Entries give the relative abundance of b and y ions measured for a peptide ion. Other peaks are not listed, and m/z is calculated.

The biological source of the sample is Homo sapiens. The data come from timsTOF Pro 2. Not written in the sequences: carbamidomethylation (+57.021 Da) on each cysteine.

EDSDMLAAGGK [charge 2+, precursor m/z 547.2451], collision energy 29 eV
peak 204.134 20.7 [y2]
peak 245.077 7.9 [b2]
peak 261.156 13.9 [y3]
peak 332.109 10.4 [b3]
peak 332.193 39.5 [y4]
peak 403.230 100.0 [y5]
peak 447.136 10.5 [b4]
peak 516.314 46.1 [y6]
peak 578.176 14.4 [b5]
peak 647.354 62.3 [y7]
peak 691.260 9.6 [b6]
peak 762.297 8.4 [b7]
peak 762.381 40.5 [y8]
peak 849.413 62.8 [y9]
peak 964.440 24.2 [y10]

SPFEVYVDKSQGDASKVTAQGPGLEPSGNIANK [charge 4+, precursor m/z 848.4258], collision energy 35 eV
peak 332.160 32.6 [b3]
peak 332.193 17.2 [y3]
peak 400.717 46.0 [y8 2+]
peak 461.203 13.4 [b4]
peak 465.238 17.2 [y9 2+]
peak 521.780 27.5 [y10 2+]
peak 559.320 8.0 [y5]
peak 560.271 32.0 [b5]
peak 598.817 32.0 [y12 2+]
peak 616.341 18.2 [y6]
peak 627.328 22.7 [y13 2+]
peak 669.322 25.6 [b12 2+]
peak 691.357 28.1 [y14 2+]
peak 703.373 17.2 [y7]
peak 723.335 26.2 [b6]
peak 726.876 14.4 [y15 2+]
peak 762.354 19.8 [b14 2+]
peak 800.426 100.0 [y8]
peak 805.870 18.2 [b15 2+]
peak 822.403 23.3 [b7]
peak 890.981 16.0 [y18 2+]
peak 919.452 23.0 [b17 2+]
peak 929.469 31.3 [y9]
peak 937.430 10.2 [b8]
peak 969.976 15.3 [b18 2+]
peak 1005.494 30.7 [b19 2+]
peak 1027.529 20.1 [y21 2+]
peak 1042.553 15.0 [y10]
peak 1056.040 13.1 [y22 2+]
peak 1065.525 7.7 [b9]
peak 1069.524 17.6 [b20 2+]
peak 1098.034 26.8 [b21 2+]
peak 1099.574 11.2 [y11]
peak 1120.069 25.9 [y23 2+]
peak 1152.557 14.4 [b10]
peak 1175.072 16.0 [b23 2+]
peak 1196.627 9.3 [y12]
peak 1231.614 19.5 [b24 2+]
peak 1253.648 12.1 [y13]
peak 1285.146 27.5 [y26 2+]
peak 1296.135 8.6 [b25 2+]
peak 1652.860 3.2 [y17]

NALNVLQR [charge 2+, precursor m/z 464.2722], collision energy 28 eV
peak 299.171 15.2 [b3]
peak 303.178 13.2 [y2]
peak 416.262 12.1 [y3]
peak 512.283 5.7 [b5]
peak 515.330 26.4 [y4]
peak 629.373 57.3 [y5]
peak 742.457 100.0 [y6]
peak 753.425 13.2 [b7]
peak 813.494 8.4 [y7]

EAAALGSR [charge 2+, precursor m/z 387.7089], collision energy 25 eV
peak 262.151 26.6 [y2]
peak 272.124 20.7 [b3]
peak 319.172 59.8 [y3]
peak 343.161 25.7 [b4]
peak 432.257 70.3 [y4]
peak 456.245 9.3 [b5]
peak 503.294 66.0 [y5]
peak 513.267 14.2 [b6]
peak 574.331 100.0 [y6]
peak 600.299 17.7 [b7]
peak 645.368 27.2 [y7]

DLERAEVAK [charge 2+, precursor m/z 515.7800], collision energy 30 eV
peak 218.150 50.4 [y2]
peak 358.161 27.5 [b3]
peak 514.262 32.6 [b4]
peak 517.298 43.2 [y5]
peak 585.299 24.6 [b5]
peak 673.399 11.4 [y6]
peak 714.342 100.0 [b6]
peak 802.442 22.9 [y7]
peak 813.410 74.6 [b7]
peak 884.447 60.6 [b8]
peak 915.526 14.0 [y8]